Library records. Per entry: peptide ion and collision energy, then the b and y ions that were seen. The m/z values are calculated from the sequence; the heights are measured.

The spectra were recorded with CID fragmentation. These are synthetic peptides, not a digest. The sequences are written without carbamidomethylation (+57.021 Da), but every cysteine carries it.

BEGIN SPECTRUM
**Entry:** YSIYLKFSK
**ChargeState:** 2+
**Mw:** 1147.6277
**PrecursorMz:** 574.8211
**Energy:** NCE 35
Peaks
234.145 (50) = y2
251.103 (151) = b2
255.158 (1) = y4 2+
364.187 (71) = b3
381.213 (212) = y3
384.718 (5) = b6 2+
393.231 (67) = y6 2+
449.773 (615) = y7 2+
458.252 (4) = b7 2+
493.289 (281) = y8 2+
509.308 (276) = y4
527.250 (46) = b4
622.392 (524) = y5
640.334 (41) = b5
768.429 (73) = b6
785.456 (999) = y6
898.540 (489) = y7
915.497 (72) = b7
985.572 (164) = y8
1002.529 (85) = b8
END SPECTRUM

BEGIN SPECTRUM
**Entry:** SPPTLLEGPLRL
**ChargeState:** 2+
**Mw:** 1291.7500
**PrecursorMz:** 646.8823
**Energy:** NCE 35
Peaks
185.092 (13) = b2
282.145 (11) = b3
288.203 (35) = y2
342.706 (1) = y6 2+
383.193 (32) = b4
399.248 (2) = y7 2+
401.287 (5) = y3
455.790 (2) = y8 2+
496.277 (147) = b5
498.340 (177) = y4
506.314 (5) = y9 2+
555.361 (999) = y5
581.335 (364) = b11 2+
603.366 (273) = y11 2+
609.361 (221) = b6
684.404 (370) = y6
738.403 (288) = b7
795.425 (82) = b8
797.488 (365) = y7
892.477 (3) = b9
910.572 (91) = y8
1005.562 (28) = b10
1011.620 (62) = y9
1108.672 (407) = y10
1161.663 (1) = b11
1205.725 (1) = y11
END SPECTRUM

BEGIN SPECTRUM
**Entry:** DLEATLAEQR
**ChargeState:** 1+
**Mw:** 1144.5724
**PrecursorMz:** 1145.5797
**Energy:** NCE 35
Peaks
358.161 (4) = b3
429.198 (5) = b4
432.220 (8) = y3
503.257 (13) = y4
530.246 (13) = b5
616.341 (20) = y5
643.330 (14) = b6
714.367 (19) = b7
717.389 (21) = y6
788.426 (368) = y7
843.409 (13) = b8
917.469 (25) = y8
971.468 (5) = b9
1030.553 (999) = y9
END SPECTRUM

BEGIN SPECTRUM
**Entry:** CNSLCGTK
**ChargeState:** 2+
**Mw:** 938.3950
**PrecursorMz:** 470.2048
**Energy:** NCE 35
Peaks
147.113 (78) = y1
233.110 (27) = y4 2+
248.160 (41) = y2
275.081 (350) = b2
289.652 (26) = y5 2+
305.182 (366) = y3
362.113 (139) = b3
390.189 (21) = y7 2+
465.213 (313) = y4
475.197 (65) = b4
578.297 (305) = y5
635.228 (73) = b5
665.329 (999) = y6
692.249 (20) = b6
779.372 (82) = y7
793.297 (66) = b7
END SPECTRUM

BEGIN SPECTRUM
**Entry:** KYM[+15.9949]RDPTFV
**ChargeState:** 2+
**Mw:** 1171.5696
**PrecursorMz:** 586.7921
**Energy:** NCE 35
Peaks
265.155 (227) = y2
292.166 (30) = b2
298.155 (4) = b4 2+
366.202 (22) = y3
404.195 (10) = b6 2+
439.201 (26) = b3
441.213 (16) = y7 2+
454.718 (162) = b7 2+
463.255 (732) = y4
522.745 (56) = y8 2+
528.253 (810) = b8 2+
578.282 (295) = y5
595.302 (20) = b4
710.329 (999) = b5
734.383 (48) = y6
807.382 (14) = b6
881.419 (137) = y7
908.429 (38) = b7
1044.482 (290) = y8
1055.498 (21) = b8
END SPECTRUM

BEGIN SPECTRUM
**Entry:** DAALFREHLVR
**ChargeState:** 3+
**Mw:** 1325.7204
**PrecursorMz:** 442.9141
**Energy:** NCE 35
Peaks
175.119 (31) = y1
187.071 (182) = b2
194.139 (1) = y3 2+
258.108 (154) = b3
262.669 (19) = y4 2+
274.187 (22) = y2
327.190 (3) = y5 2+
337.685 (2) = b6 2+
371.193 (33) = b4
387.271 (72) = y3
402.206 (3) = b7 2+
405.241 (399) = y6 2+
470.735 (49) = b8 2+
478.775 (509) = y7 2+
518.261 (11) = b5
524.330 (17) = y4
527.277 (30) = b9 2+
535.317 (560) = y8 2+
570.835 (999) = y9 2+
576.812 (6) = b10 2+
606.354 (31) = y10 2+
653.373 (12) = y5
674.362 (3) = b6
803.405 (8) = b7
940.464 (1) = b8
1152.616 (1) = b10
END SPECTRUM